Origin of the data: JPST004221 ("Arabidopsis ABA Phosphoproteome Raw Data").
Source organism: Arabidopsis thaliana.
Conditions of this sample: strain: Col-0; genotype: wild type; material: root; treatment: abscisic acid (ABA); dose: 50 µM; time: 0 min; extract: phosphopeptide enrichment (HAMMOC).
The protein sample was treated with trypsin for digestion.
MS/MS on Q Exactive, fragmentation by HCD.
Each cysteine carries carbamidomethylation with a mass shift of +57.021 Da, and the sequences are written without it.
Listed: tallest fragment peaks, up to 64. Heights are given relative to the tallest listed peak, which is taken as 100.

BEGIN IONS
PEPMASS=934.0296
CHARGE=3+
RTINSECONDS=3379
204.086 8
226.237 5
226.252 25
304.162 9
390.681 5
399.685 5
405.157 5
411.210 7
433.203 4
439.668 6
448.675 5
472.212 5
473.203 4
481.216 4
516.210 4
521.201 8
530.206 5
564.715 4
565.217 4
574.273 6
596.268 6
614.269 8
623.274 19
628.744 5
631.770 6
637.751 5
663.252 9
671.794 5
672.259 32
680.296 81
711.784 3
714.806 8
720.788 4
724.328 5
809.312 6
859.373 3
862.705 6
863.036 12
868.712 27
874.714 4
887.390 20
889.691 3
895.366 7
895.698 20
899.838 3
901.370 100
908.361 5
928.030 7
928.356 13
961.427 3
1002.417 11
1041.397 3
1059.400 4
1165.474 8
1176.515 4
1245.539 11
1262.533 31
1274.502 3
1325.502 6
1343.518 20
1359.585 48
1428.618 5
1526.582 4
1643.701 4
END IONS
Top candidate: RANS(+79.97)YHSYSQS(+79.97)PPYDYQYEER, 98%
Formula: C116H160N32O46P2 | Explained intensity: 69% | Cleavages seen: 13 of 20 | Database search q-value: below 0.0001 | Order taken from the database: R1-H6, S9-Q10, E20-R21
Annotation:
y(2)+ 304.16
y(3)+ 433.20
y(4)+ 596.27
y(5)+ 724.33
y(6)+ 887.39
y(7)+ 1002.42
y(8)+ 1165.47
y(9)+ 1262.53
y(9)++ 631.77
y(10)+ 1359.59
y(10)++ 680.30
y(11)+ 1526.58
b(6)+ 809.31
b(6)++ 405.16
b(7)++ 448.68
b(8)+ 1059.40
b(8)++ 530.21
b(10)+ 1274.50
b(10)++ 637.75
b(14)++ 899.84
y(11)-H3PO4+ 1428.62
y(11)-H3PO4++ 714.81
y(13)-H3PO4+ 1643.70
b(4)-H3PO4+ 411.21
b(5)-H3PO4+ 574.27
b(7)-H3PO4++ 399.69
b(7)-H2O++ 439.67
b(8)-H3PO4+ 961.43
b(8)-H2O+ 1041.40
b(8)-H3PO4++ 481.22
b(8)-H2O++ 521.20
b(9)-H2O++ 564.72
b(10)-H3PO4+ 1176.52
b(10)-H2O++ 628.74
b(11)-H3PO4+ 1343.52
b(12)-H3PO4++ 720.79
b(15)-H3PO4++ 908.36
precursor-H3PO4+++ 901.37
precursor-H2O+++ 928.03
precursor-NH3+++ 928.36
int PPYD 473.20
b(9)-H2O++ iso1 565.22